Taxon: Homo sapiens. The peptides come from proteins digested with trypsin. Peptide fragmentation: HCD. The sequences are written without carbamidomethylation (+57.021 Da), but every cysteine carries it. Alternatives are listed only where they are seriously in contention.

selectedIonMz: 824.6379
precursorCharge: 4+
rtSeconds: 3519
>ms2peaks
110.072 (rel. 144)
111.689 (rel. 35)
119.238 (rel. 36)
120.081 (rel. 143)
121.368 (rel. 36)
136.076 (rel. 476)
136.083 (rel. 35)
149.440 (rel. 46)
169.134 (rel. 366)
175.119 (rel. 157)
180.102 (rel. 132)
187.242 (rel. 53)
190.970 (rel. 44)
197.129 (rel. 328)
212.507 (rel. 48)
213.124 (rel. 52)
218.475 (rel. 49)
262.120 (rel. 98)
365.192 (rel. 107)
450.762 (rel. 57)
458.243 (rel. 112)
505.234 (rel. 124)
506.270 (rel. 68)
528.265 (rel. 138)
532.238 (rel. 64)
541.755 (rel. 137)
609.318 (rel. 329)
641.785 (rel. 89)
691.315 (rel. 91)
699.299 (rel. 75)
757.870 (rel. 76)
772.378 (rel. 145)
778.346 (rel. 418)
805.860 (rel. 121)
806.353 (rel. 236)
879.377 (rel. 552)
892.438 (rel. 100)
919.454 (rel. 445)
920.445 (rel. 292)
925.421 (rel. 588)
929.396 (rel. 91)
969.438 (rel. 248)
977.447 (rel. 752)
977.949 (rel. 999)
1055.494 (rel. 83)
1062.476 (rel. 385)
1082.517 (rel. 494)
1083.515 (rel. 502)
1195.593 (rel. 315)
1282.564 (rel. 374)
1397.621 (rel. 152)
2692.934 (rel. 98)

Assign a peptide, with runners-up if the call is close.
{"MLNHLYFYIM[+15.9949]PVFNVDGYHFSWTNDR": "strong, 90%"}

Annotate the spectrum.
- immonium H, 110.072
- immonium F, 120.081
- immonium Y, 136.076
- internal PV-CO, 169.134
- y1, 175.119
- internal PV, 197.129
- internal FN, 262.120
- internal LNH, 365.192
- internal PVFN, 458.243
- y4, 505.234
- b8(2+), 541.755
- b5, 609.318
- y10(2+), 641.785
- y5, 691.315
- y11(2+), 699.299
- b6, 772.378
- y6, 778.346
- y13(2+), 805.860
- y14(2+), 879.377
- b7, 919.454
- y7, 925.421
- y16(2+), 977.447
- y16(2+)+i, 977.949
- y25(3+), 1055.494
- y8, 1062.476
- b8, 1082.517
- b8+i, 1083.515
- b9, 1195.593
- y10, 1282.564